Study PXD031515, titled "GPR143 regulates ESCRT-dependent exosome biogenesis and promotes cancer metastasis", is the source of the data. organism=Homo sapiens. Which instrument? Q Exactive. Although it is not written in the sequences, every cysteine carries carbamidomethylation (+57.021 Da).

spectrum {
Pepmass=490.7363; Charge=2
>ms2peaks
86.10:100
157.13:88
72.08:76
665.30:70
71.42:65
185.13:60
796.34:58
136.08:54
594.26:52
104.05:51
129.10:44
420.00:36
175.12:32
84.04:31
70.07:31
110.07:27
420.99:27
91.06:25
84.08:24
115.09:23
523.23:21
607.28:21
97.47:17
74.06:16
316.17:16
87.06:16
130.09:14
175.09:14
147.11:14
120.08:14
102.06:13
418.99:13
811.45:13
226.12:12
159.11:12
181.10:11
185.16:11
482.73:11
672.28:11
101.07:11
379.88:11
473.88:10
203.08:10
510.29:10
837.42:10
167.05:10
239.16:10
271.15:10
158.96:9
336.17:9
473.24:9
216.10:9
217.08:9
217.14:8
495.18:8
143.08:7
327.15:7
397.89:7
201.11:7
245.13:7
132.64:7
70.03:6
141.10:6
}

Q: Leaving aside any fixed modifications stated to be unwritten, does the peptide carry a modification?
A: Modifications to report: none.

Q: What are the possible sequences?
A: ALMAACTSR
Probability: 99%

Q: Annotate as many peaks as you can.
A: y1+ = 175.12; y4+ = 523.23; y5+ = 594.26; y6+ = 665.30; y7+ = 796.34; b2+ = 185.13; b3+ = 316.17; y2-NH3+ = 245.13; a2+ = 157.13; immonium T = 74.06; immonium L/I = 86.10; immonium M = 104.05

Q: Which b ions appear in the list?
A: b2 and b3.

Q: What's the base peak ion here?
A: The annotation at m/z 86.10 is immonium L/I, which stands for the immonium ion of leucine or isoleucine.

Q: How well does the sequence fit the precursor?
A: +0.1 ppm, based on a calculated m/z of 490.7362.